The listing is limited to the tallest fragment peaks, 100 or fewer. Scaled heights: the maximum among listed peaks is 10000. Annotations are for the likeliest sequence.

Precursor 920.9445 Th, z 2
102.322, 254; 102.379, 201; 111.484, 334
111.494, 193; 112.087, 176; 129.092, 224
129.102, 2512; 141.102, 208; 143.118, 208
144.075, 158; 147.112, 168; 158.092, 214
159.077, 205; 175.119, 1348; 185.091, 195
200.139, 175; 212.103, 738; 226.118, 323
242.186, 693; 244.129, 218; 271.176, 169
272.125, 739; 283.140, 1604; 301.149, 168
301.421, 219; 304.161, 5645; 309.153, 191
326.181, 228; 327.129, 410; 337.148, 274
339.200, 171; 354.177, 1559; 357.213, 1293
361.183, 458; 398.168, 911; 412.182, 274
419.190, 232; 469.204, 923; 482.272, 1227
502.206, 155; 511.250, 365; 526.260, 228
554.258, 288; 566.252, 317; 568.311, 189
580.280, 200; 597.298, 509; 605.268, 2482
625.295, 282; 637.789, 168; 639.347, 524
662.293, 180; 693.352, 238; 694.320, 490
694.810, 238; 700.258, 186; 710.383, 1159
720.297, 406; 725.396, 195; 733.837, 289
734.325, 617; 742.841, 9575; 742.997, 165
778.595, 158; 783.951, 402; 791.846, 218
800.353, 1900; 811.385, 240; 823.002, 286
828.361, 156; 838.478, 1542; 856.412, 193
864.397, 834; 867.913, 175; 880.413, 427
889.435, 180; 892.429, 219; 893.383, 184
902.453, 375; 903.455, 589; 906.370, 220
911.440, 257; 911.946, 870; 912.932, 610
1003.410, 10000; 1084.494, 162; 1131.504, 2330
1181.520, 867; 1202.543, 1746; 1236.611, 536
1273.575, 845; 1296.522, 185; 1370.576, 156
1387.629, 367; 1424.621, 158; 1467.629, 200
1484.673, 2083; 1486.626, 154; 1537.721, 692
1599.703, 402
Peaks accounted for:
175.119	y(1) +R
304.161	y(2) +E
419.190	y(3) +D
605.268	y(4) +W
720.297	y(5) +D
906.370	y(6) +E[+57.0215]
1003.410	y(7) +P
502.206	y(7)++
1131.504	y(8) +K
566.252	y(8)++
1202.543	y(9) +A
1273.575	y(10) +A
1387.629	y(11) +N
694.320	y(11)++
1484.673	y(12) +P
742.841	y(12)++
1599.703	y(13) +D
800.353	y(13)++
864.397	y(14)++ +K
242.186	b(2) +IK
357.213	b(3) +D
568.311	b(5) +PN
639.347	b(6) +A
710.383	b(7) +A
838.478	b(8) +K
1236.611	b(11) +PE[+57.0215]D
1537.721	b(13) +WD
158.092	y(1)-NH3
733.837	y(12)-H2O++
734.325	y(12)-NH3++
791.846	y(13)-NH3++
339.200	b(3)-H2O
693.352	b(7)-NH3
911.946	parent-H2O++
200.139	int(AK)
212.103	int(PN)
244.129	int(KD)
271.176	int(AAK)
283.140	int(PNA)
327.129	int(DPN)
354.177	int(PNAA)
398.168	int(DPNA)
482.272	int(PNAAK)
700.258	int(PE[+57.0215]DWD)
112.087	imm. R-NH3
Ranked matches:
  IKDPNAAKPE[+57.0215]DWDER | 0.85
  another sequence or form | 0.15
PTMs: carbamidomethylation on E10
Explained intensity: 77%
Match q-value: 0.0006
Observed mass: 1839.874 Da
Order not shown by the fragments: none

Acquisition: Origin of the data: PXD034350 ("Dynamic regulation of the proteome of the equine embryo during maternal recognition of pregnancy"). The biological source of the sample is Equus caballus. Experimental condition: material: embryo (conceptus). Peptides were generated by digestion with trypsin. Spectra from Q Exactive HF, fragmentation method HCD.